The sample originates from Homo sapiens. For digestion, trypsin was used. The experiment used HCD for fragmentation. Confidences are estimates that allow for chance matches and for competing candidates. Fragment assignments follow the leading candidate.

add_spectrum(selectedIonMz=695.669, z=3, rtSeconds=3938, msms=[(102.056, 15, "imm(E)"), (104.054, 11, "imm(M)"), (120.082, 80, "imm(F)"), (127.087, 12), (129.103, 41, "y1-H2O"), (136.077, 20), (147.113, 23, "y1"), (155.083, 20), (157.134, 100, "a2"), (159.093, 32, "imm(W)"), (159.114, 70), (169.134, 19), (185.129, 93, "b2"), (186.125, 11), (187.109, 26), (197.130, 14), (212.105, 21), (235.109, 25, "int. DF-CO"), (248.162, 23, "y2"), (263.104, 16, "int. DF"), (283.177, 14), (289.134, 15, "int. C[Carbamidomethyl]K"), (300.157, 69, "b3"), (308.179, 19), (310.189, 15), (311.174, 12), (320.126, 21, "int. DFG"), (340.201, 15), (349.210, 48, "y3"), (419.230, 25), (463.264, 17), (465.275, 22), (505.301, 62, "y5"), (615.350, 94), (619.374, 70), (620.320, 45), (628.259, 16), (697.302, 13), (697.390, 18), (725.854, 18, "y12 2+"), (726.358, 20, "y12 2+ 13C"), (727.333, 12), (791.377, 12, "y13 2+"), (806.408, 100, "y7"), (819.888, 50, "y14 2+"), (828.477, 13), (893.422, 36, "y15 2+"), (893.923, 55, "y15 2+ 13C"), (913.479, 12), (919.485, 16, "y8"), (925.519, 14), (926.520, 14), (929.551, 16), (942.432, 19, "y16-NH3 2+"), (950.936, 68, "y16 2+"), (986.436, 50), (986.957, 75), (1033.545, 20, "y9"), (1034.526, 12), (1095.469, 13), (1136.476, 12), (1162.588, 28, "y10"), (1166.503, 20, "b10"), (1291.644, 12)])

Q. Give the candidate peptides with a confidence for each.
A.
1. IADFGMC[Carbamidomethyl]KENIWDGVTTK (firm, 99%)

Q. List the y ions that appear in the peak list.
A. y1, y2, y3, y5, y7, y8, y9, y10, y12, y13, y14, y15 and y16.